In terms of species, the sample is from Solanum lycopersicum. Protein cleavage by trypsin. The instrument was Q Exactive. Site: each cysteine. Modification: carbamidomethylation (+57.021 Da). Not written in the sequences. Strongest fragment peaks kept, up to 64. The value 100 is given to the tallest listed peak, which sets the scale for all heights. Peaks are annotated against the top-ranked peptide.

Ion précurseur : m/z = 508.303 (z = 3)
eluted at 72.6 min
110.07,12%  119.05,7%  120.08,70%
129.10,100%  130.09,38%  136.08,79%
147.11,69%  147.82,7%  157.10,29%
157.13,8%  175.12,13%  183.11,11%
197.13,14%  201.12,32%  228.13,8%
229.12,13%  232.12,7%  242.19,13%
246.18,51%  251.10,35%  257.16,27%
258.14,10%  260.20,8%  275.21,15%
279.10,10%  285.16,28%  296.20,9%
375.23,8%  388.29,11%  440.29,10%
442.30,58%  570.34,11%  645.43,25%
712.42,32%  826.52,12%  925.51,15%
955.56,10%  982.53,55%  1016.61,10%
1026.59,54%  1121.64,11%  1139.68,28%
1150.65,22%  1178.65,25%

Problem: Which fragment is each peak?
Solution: a2 (129.10), y1-NH3 (130.09), y1 (147.11), b2 (157.10), internal PV (197.13), internal GGL (228.13), y2 (246.18), internal GGGL (285.16), internal PVV (296.20), y4 (442.30), y10^2+ (570.34), y14^2+ (712.42), y7 (826.52), y8 (955.56), y9 (1026.59), y10 (1139.68), b12 (1178.65)

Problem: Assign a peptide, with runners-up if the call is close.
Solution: VGGGLIAELRDPVVK
Match probability: 99%

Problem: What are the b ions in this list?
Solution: b2 and b12.

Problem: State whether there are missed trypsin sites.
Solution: 1 skipped, after R10.